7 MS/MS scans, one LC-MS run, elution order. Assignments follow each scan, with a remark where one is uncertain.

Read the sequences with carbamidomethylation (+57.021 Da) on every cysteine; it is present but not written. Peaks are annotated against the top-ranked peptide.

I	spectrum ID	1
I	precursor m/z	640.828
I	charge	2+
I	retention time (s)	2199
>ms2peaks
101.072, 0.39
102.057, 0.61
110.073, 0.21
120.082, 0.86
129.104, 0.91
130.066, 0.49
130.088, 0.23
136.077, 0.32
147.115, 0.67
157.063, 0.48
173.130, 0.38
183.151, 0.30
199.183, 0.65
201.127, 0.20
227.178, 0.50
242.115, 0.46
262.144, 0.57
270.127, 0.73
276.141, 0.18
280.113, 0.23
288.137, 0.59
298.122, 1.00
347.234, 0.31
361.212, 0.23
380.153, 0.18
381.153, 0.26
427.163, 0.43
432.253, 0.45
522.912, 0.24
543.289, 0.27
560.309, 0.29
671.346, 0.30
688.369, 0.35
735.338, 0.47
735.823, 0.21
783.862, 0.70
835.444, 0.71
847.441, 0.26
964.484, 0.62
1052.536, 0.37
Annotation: y1 +K 147.115 | y9 847.441 | y1-H2O 129.104 | y1-NH3 130.088 | b3-H2O 288.137 | imm. Q 101.072 | imm. F 120.082
Suggested sequence: GFTQGDVGLAMGK, tentative, 55%

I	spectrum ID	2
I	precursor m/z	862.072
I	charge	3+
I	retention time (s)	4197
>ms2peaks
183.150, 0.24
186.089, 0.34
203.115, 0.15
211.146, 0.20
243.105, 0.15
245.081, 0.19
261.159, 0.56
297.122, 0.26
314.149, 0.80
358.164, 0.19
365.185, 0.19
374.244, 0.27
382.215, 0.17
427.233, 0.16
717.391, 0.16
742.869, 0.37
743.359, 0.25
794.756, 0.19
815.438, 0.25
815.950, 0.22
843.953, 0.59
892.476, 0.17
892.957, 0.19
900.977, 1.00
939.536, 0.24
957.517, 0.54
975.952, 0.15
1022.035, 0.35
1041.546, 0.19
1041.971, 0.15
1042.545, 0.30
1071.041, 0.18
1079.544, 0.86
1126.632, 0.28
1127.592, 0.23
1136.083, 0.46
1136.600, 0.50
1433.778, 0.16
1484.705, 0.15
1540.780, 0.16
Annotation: y12 1484.705 | y12 2+ 742.869 | y16 2+ 975.952
Suggested sequence: EYPIMYSTDPENGHIFNCIQR, tentative, 40%

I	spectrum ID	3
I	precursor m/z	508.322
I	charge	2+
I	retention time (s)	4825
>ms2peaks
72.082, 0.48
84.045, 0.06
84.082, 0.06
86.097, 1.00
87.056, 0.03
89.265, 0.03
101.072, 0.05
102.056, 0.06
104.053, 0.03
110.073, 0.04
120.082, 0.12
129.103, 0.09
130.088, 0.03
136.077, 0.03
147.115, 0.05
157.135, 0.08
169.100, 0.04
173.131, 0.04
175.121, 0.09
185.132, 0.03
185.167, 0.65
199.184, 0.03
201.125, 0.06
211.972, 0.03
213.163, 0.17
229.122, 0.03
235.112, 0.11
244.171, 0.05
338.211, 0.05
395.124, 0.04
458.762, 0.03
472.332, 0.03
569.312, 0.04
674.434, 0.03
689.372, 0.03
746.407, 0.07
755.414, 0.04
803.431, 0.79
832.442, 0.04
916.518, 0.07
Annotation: nothing assigned
Suggested sequence: unassigned

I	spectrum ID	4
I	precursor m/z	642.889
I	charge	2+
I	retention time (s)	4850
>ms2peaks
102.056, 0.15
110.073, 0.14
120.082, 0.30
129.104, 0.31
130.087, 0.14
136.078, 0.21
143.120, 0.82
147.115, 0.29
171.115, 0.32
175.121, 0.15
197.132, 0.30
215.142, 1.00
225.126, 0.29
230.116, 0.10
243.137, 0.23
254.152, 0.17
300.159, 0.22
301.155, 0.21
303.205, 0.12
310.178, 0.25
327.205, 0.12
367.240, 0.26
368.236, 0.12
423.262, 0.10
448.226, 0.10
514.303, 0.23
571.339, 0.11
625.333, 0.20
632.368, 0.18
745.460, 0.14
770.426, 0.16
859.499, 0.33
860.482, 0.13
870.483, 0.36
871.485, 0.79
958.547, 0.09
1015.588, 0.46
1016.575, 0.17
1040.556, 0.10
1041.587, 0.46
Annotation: y1 +K 147.115 | y3 +GV 303.205 | y6 +TLD 632.368 | y7 +L 745.460 | y8 +N 859.499 | y10 +GV 1015.588 | b2 +GL 171.115 | b4 +VG 327.205 | y1-H2O 129.104 | y1-NH3 130.087 | a2 143.120
Suggested sequence: GLVGVNLTLDGVK, confident, 99%
PTMs: none
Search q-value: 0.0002
Peptide ends: one end was not made by the enzyme
Residues whose order the peaks leave open: G1-L2, T8-D10, G11-V12

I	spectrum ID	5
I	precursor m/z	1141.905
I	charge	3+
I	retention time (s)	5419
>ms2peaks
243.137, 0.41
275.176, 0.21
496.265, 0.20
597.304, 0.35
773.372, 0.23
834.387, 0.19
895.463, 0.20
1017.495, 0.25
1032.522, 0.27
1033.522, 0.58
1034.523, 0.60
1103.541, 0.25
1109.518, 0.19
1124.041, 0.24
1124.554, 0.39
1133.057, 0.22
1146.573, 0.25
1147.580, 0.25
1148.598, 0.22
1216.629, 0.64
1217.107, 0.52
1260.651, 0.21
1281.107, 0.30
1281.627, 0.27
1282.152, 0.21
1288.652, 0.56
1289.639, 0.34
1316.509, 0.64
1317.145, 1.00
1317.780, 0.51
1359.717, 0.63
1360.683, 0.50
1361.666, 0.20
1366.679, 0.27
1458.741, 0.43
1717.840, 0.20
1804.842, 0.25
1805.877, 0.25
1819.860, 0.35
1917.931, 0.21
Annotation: y3 +WYK 496.265 | y4 +T 597.304 | y7 +AQV 895.463 | y8 +H 1032.522 | y11 +GQ(deam)A 1289.639 | y12 +A 1360.683 | y16 1805.877 | y18 2+ +DL 1017.495 | y20 2+ +TL 1124.554 | y22 2+ +GQ 1217.107 | y23 2+ +E 1281.627 | y24 2+ +A 1317.145 | y25 2+ +V 1366.679 | b2 +IE 243.137 | b8-H2O 773.372
Suggested sequence: IESSSSTVAEGQTLDLSCVVAGQ(deam)AHAQVTWYK, leaning, 70% or IESSSSTVAEGQTLDLSCVVAGQAHAQ(deam)VTWYK, doubtful, 5%
Positional isomers that this scan does not fully resolve.

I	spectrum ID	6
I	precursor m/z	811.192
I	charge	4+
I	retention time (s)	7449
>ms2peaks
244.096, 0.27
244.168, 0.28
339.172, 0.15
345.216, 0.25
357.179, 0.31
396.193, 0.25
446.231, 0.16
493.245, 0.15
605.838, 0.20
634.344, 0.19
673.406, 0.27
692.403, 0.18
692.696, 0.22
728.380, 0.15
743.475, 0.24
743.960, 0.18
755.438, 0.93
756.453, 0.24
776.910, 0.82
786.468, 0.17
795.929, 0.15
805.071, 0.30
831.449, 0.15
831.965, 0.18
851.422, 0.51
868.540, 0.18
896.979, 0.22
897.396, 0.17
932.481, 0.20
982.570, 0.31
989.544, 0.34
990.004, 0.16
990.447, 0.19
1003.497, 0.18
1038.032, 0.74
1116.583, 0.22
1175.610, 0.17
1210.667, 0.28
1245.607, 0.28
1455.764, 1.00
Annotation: nothing assigned
Suggested sequence: none found

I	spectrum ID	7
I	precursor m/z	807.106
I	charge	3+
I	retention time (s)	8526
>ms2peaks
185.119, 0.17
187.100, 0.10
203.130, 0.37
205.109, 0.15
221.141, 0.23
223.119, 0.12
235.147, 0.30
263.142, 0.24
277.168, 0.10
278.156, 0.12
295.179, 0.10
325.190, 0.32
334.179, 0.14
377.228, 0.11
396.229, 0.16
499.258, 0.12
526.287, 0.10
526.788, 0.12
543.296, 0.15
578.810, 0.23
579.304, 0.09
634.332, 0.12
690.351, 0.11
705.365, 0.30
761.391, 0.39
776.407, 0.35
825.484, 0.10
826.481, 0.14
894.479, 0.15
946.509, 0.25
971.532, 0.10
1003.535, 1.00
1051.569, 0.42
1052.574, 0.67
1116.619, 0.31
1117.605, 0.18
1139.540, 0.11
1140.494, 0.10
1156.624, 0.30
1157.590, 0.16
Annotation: y2 +MK 278.156 | y3 +V 377.228 | y5 +QE 634.332 | y6 +A 705.365 | y7 +A 776.407 | y9 +GL 946.509 | y10 +G 1003.535 | y11 +I 1116.619 | b2 +YV 263.142 | b3 +A 334.179 | b7 690.351 | b8 +A 761.391 | b10 +PI 971.532 | b12 +NA 1156.624 | a2 235.147 | int(PIN) 325.190 | int(APIN) 396.229 | int(PINAF) 543.296
Suggested sequence: YVAAGDLAPINAFIGGLAAQEVMK, confident, 99%
PTMs: none
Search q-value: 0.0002
Peptide ends: one end was not made by the enzyme
Residues whose order the peaks leave open: Y1-V2, A4-L7, P9-I10, N11-A12, G16-L17, Q20-E21, M23-K24

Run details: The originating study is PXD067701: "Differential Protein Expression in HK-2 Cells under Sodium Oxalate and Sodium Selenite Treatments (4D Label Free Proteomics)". Sample source (organism): Homo sapiens. Human proximal tubular HK-2 cells were exposed to sodium oxalate (with sodium selenite also studied) to investigate oxalate-induced injury and ferroptosis by label-free proteomics. These runs hold untreated HK-2 cells and sodium oxalate-treated cells, three replicates each. The sample: strain: HK-2; material: cells. Peptides were generated by digestion with trypsin. Instrument and fragmentation method: Q Exactive, HCD.